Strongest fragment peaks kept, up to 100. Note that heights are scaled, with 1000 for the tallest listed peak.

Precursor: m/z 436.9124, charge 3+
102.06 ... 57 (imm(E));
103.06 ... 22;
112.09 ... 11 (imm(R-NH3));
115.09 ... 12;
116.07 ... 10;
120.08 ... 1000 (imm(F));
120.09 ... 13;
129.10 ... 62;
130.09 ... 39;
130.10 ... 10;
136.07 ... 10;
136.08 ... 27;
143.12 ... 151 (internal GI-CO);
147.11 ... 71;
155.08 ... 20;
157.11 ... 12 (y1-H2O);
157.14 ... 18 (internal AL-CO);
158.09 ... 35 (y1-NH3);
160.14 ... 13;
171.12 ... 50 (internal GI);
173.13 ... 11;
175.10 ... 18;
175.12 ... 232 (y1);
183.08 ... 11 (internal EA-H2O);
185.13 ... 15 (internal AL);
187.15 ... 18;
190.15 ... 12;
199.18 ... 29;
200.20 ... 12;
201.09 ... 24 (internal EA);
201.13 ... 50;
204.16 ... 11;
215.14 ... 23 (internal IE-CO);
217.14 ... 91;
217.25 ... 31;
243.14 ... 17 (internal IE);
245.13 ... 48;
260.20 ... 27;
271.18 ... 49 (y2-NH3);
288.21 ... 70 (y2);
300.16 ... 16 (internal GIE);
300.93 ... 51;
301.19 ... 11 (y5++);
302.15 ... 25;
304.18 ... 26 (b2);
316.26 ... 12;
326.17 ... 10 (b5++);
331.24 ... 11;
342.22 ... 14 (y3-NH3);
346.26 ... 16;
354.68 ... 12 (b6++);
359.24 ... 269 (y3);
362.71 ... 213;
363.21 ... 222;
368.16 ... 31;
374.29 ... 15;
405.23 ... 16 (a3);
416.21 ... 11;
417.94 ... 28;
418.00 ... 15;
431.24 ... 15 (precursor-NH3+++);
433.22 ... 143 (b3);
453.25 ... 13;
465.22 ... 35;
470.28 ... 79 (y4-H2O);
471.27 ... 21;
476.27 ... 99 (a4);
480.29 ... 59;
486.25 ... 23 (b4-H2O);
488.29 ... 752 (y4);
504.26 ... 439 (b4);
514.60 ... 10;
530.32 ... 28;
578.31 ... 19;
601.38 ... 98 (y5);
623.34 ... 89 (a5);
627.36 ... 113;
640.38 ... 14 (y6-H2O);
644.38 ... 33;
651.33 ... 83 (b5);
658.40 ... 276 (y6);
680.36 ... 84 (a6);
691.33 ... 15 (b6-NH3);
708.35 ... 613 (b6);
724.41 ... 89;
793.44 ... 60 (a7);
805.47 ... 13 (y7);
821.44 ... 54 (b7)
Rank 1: RFEAFGIEALR (0.99)
Molecular formula: C60H93N17O16 | Theoretical neutral mass: 1307.6986 Da | Mass error: +12.8 ppm | Cleavages seen: 9 of 10 | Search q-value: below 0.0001 | Residues whose order the peaks leave open: R1-F2

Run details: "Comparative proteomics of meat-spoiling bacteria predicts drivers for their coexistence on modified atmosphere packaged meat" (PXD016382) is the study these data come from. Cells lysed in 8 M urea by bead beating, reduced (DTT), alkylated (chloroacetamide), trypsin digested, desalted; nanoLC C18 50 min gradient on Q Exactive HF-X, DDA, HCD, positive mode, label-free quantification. Conditions of this sample: material: bacterial cells; medium: meat simulation medium; time: exponential growth phase. The sample was digested using trypsin. The instrument was Q Exactive HF-X, and the fragmentation method was HCD.